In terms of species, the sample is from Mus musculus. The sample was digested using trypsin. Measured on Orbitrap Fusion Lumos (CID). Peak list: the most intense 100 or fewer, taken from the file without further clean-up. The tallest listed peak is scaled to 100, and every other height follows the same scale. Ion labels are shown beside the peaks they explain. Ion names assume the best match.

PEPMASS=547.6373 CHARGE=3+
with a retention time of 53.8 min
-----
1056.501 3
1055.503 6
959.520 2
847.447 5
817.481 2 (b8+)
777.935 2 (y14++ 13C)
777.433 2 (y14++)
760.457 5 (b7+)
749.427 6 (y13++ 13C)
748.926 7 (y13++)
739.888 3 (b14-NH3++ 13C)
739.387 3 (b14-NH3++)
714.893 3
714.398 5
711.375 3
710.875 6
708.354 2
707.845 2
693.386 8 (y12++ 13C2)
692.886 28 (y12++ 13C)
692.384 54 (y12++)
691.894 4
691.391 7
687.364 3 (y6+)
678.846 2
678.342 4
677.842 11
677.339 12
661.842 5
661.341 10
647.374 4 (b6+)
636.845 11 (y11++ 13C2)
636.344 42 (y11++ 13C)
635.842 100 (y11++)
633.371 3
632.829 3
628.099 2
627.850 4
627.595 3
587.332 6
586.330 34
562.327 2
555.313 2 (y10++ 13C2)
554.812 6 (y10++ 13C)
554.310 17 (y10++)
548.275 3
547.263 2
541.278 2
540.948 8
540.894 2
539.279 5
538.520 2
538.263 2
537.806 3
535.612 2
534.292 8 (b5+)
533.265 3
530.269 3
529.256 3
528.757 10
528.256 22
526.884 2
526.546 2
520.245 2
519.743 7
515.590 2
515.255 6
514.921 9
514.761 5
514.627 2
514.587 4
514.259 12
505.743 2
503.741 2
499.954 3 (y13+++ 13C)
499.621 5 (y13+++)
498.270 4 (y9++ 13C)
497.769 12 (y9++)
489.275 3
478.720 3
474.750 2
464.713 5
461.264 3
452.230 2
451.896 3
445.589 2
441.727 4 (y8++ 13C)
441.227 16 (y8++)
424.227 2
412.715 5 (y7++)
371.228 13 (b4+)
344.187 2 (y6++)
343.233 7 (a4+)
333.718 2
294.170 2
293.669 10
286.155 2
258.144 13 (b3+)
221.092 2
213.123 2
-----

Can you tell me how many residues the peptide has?
The peptide is 15 residues long.

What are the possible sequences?
SGLIYIIGHPEGEKK
Conf.: 99%